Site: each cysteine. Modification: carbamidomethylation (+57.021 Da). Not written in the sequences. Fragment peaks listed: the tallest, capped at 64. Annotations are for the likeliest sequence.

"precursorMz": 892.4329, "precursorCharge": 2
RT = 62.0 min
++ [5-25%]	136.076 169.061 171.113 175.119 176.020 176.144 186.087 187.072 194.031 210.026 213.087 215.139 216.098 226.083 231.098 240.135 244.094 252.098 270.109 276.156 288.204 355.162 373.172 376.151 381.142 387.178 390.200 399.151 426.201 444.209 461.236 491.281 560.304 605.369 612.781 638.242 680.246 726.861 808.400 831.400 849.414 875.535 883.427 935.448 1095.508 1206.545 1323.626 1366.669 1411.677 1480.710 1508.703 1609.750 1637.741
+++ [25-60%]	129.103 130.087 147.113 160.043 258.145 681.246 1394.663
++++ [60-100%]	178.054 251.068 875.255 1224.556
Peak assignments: y1-H2O (129.103) | y1-NH3 (130.087) | imm Y (136.076) | y1 (147.113) | b2-H2O (169.061) | VA internal (171.113) | AN internal (186.087) | b2 (187.072) | TE-H2O internal (213.087) | NE-CO internal (216.098) | NE-H2O internal (226.083) | TE internal (231.098) | NE internal (244.094) | y2-H2O (258.145) | b3-H2O (270.109) | y2 (276.156) | y3-NH3 (373.172) | PYD internal (376.151) | y3 (390.200) | b4-H2O (399.151) | y4-NH3 (444.209) | y4 (461.236) | y5 (560.304) | b10++ (612.781) | b7-H2O (831.400) | b7 (849.414) | p-H2O++ (883.427) | y8 (935.448) | b10-H2O (1206.545) | b10 (1224.556) | b11 (1323.626) | a12 (1366.669) | b12 (1394.663) | a13 (1480.710) | b13 (1508.703) | a14 (1609.750) | b14 (1637.741)
Call: EGTEYLRPYDVANEK [0.99]
PTMs: none | Calculated monoisotopic mass: 1782.8424 Da | Error: +4.9 ppm | Cleavages seen: 7 of 14 | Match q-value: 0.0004

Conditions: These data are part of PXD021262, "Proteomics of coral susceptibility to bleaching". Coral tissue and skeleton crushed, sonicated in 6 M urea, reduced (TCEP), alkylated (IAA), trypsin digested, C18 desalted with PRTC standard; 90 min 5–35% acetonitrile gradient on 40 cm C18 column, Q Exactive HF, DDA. Sample details: organism: Montipora capitata; material: coral tissue and skeletal matrix. The digestion used trypsin. For these spectra the fragmentation method was HCD.